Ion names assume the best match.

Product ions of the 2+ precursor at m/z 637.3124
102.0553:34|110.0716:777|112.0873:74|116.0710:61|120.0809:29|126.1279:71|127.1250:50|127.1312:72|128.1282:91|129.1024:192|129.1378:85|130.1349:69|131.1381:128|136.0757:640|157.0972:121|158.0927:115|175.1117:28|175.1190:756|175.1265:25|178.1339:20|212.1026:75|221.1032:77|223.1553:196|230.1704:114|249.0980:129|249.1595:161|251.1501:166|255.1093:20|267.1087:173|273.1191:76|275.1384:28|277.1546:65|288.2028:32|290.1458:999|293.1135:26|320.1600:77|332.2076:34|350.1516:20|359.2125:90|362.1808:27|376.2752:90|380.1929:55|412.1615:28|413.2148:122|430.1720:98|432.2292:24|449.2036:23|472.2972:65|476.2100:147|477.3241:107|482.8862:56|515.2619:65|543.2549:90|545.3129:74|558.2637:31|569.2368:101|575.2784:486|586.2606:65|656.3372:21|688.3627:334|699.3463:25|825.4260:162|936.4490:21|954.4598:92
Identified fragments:
- 175.1190: y1 +R
- 290.1458: y2 +D
- 476.2100: y4 +AD
- 575.2784: y5 +V
- 688.3627: y6 +I
- 825.4260: y7 +H
- 413.2148: y7 2+
- 954.4598: y8 +E
- 157.0972: b1 +[+43.0058]-L
- 320.1600: b2 +Y
- 449.2036: b3 +E
- 586.2606: b4 +H
- 699.3463: b5 +I
- 158.0927: y1-NH3
- 273.1191: y2-NH3
- 936.4490: y8-H2O
- 129.1024: a1
- 558.2637: a4
- 223.1553: internal-HI-CO
- 249.0980: internal-EH-H2O
- 251.1501: internal-HI
- 267.1087: internal-EH
- 293.1135: internal-YE
- 362.1808: internal-EHI-H2O
- 380.1929: internal-EHI
- 412.1615: internal-YEH-H2O
- 430.1720: internal-YEH
- 543.2549: internal-YEHI
- 102.0553: imm E
- 110.0716: imm H
- 112.0873: imm R-NH3
- 136.0757: imm Y
ID: [+43.0058]-LYEHIVADDR [high]
Molecular formula: C55H84N16O19
Error: +0.3 ppm
Intensity explained: 76%
From protein: Lanosterol synthase (LSS, P48449)
Position in protein: 319-328
Taxon: Homo sapiens
Residues whose order the peaks leave open: A7-D8

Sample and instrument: The specimen is from Homo sapiens. Recorded for this sample: strain: U1810; material: lung cancer cell line cells; time: 32 h after transfection; method: TMT-10plex, HiRIEF, Q Exactive. Peptides were generated by digestion with trypsin. Fragmentation type: HCD.